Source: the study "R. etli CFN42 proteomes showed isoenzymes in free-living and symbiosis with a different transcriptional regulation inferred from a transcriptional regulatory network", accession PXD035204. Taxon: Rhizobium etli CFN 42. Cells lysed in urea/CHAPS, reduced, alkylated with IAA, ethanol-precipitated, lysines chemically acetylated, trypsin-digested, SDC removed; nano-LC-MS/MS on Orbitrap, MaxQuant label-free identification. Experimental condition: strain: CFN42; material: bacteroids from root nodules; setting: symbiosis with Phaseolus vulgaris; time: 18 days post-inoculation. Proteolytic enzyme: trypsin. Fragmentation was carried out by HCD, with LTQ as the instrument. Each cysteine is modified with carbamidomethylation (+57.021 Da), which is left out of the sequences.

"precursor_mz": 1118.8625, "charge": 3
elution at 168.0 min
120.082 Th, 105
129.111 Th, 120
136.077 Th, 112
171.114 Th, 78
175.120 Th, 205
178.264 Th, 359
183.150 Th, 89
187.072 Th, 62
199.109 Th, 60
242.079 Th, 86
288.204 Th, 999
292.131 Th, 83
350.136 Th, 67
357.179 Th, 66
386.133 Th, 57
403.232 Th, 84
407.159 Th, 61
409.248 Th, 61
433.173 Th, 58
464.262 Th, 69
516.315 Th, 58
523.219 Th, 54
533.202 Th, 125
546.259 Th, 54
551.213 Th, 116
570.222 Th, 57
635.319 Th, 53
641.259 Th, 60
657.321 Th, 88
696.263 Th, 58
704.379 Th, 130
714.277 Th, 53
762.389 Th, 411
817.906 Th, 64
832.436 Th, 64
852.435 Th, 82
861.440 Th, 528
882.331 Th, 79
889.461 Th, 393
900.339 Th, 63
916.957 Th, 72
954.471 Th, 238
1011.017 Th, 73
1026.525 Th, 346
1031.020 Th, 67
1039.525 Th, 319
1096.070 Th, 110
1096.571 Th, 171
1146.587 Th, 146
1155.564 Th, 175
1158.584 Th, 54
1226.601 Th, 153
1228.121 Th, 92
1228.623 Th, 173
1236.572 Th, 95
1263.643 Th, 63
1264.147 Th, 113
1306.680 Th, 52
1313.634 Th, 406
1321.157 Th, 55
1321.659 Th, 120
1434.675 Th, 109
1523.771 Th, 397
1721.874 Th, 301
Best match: GSDSGFYDAYTLGLGEPTPISAEHGQGMLDLR [50%] or GSDSGFYDAYTLGLGEPTPISAEHGQGMIDLR [50%]
Leucine and isoleucine cannot be told apart here.
Neutral mass: 3353.566 Da
Fragment matches (top candidate):
Imm-F	120.082
Imm-Y	136.077
LG internal	171.114
y1+	175.120
DA internal	187.072
PT internal	199.109
b3-H2O+	242.079
y2+	288.204
SGF internal	292.131
YDA internal	350.136
GLGE internal	357.179
b5-H2O+	386.133
y3+	403.232
DSGF internal	407.159
PTPI internal	409.248
y4+	516.315
a6+	523.219
b6-H2O+	533.202
b6+	551.213
PISAEH internal	635.319
y12++	657.321
b7-H2O+	696.263
y6+	704.379
b7+	714.277
y14++	762.389
y7+	832.436
y16-H2O++	852.435
y16++	861.440
b9-H2O+	882.331
y8+	889.461
b9+	900.339
y17-H2O++	916.957
y18++	954.471
y19++	1011.017
y9+	1026.525
y20-NH3++	1031.020
y20++	1039.525
y21++	1096.070
y21++ M+1	1096.571
y22++	1146.587
y10+	1155.564
y11+	1226.601
y23++	1228.121
y23++ M+1	1228.623
y24++	1263.643
y24++ M+1	1264.147
y12+	1313.634
y25++	1321.157
y25++ M+1	1321.659
y14+	1523.771
y16+	1721.874